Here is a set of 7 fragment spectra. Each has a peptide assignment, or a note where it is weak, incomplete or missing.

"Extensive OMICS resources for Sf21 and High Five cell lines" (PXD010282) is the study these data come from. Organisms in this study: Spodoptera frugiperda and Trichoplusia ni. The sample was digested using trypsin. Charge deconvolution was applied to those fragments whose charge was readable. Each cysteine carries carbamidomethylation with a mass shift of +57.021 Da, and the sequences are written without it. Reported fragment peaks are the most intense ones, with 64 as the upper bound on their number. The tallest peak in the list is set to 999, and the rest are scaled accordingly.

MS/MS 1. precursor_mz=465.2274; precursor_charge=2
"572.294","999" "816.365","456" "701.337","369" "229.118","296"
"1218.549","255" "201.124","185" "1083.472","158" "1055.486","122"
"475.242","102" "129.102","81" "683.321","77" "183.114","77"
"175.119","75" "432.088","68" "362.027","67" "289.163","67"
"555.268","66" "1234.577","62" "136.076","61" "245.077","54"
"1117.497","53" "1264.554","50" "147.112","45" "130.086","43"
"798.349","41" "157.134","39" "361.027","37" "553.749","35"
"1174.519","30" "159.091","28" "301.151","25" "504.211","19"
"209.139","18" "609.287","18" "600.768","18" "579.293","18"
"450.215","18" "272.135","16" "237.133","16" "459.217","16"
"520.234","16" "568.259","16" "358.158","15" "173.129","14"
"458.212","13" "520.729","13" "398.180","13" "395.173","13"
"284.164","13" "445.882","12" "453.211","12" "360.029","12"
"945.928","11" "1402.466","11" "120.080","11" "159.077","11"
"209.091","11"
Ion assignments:
175.119 y1 +R
289.163 y2 +N
475.242 y3 +W
572.294 y4 +P
701.337 y5 +E
816.365 y6 +D
229.118 b2 +LD
358.158 b3 +E
272.135 y2-NH3
458.212 y3-NH3
555.268 y4-NH3
683.321 y5-H2O
798.349 y6-H2O
201.124 a2
245.077 DE internal
398.180 PWN internal
159.091 imm. W
Possible sequences:
1. LDEPWNR, 99%
Precursor mass error: -0.0 ppm; Explained intensity: 64%; Bonds covered: 6 of 6

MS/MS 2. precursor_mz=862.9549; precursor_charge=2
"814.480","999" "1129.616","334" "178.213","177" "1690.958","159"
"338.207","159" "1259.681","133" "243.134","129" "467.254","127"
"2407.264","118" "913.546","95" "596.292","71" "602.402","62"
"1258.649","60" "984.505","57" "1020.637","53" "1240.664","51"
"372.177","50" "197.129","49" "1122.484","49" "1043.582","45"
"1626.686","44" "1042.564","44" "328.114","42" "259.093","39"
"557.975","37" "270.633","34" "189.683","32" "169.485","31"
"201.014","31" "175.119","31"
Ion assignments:
602.402 y5
814.480 y7 +PD
913.546 y8 +V
1129.616 y10 +SE
1258.649 y11 +E
338.207 b3 +[-17.0265]-QLL
467.254 b4 +E
596.292 b5 +E
1240.664 y11-H2O
197.129 a2
243.134 LE internal
259.093 EE internal
372.177 LEE internal
Possible sequences:
1. [-17.0265]-QLLEESEVPDTVVRK, 90%
Precursor mass error: -2.3 ppm; Explained intensity: 67%; Bonds covered: 6 of 14

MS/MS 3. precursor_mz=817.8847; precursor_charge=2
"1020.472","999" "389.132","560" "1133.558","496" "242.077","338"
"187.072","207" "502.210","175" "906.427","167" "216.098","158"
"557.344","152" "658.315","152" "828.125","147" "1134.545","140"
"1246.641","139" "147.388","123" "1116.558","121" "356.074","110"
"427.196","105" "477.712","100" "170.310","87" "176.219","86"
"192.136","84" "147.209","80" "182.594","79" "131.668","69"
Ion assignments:
658.315 y6
906.427 y8 +TF
1020.472 y9 +N
1133.558 y10 +L
1246.641 y11 +I
389.132 b4
502.210 b5 +I
242.077 b3-H2O
187.072 GE internal
216.098 NT internal
Possible sequences:
1. DSGEILNTFTGHESK, 90%
Precursor mass error: -2.2 ppm; Explained intensity: 70%; Bonds covered: 5 of 14

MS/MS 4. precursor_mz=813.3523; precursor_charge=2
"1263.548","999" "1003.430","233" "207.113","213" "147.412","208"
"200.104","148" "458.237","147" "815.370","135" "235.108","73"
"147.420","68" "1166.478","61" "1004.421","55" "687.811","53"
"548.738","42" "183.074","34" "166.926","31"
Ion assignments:
458.237 y4
815.370 y8
1003.430 y10 +GM
1166.478 y11 +Y
1263.548 y12 +P
235.108 b2 +SF
207.113 a2
Possible sequences:
1. SFQPYGMNGGEPGER, 90%
Precursor mass error: -2.4 ppm; Explained intensity: 74%; Bonds covered: 6 of 14

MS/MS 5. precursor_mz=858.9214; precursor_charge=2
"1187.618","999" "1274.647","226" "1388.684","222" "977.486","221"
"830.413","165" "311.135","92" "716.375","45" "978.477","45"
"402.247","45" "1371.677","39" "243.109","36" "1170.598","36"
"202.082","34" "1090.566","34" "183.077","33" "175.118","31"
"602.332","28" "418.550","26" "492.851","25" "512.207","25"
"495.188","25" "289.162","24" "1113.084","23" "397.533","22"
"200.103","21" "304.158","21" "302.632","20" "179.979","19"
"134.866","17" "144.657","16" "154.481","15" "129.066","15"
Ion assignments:
175.118 y1 +R
289.162 y2 +N
402.247 y3 +I
602.332 y5 +AE
716.375 y6 +N
830.413 y7 +N
977.486 y8 +F
1090.566 y9 +L
1187.618 y10 +P
1274.647 y11 +S
1388.684 y12 +N
1170.598 y10-NH3
1371.677 y12-NH3
183.077 b2-H2O
311.135 b3-H2O
512.207 b5-H2O
200.103 AQ internal
202.082 NS internal
243.109 QN internal
Possible sequences:
1. EAQNSPLFNNAEINR, 99%
Precursor mass error: +3.2 ppm; Explained intensity: 89%; Bonds covered: 11 of 14

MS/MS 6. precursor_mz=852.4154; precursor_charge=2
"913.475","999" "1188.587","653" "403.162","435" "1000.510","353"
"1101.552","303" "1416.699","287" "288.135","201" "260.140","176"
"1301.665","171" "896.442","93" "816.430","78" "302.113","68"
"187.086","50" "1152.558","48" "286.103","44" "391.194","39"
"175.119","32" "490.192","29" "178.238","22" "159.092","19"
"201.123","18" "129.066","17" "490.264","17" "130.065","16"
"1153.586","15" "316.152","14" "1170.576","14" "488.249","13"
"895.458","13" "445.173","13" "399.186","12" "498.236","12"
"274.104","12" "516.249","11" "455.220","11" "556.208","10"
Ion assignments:
175.119 y1 +R
391.194 y3 +SE
490.264 y4 +V
816.430 y7 +PTQ
913.475 y8 +P
1000.510 y9 +S
1101.552 y10 +T
1188.587 y11 +S
1301.665 y12 +I
1416.699 y13 +D
288.135 b2 +TW
403.162 b3 +D
516.249 b4 +I
895.458 y8-H2O
896.442 y8-NH3
1170.576 y11-H2O
498.236 b4-H2O
260.140 a2
488.249 a4
201.123 IS internal
302.113 WD internal
316.152 DIS internal
159.092 imm. W
Possible sequences:
1. TWDISTSPPTQVSER, 99%
Precursor mass error: +0.0 ppm; Explained intensity: 93%; Bonds covered: 10 of 14

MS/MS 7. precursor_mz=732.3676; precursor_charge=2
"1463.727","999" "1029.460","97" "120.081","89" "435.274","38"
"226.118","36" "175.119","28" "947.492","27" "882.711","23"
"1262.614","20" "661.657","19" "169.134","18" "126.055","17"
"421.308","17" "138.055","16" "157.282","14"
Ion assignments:
175.119 y1 +R
435.274 y3 +FI
1029.460 b9
1463.727 prec
120.081 imm. F
Possible sequences:
1. EGYTELQAHFIR, 60%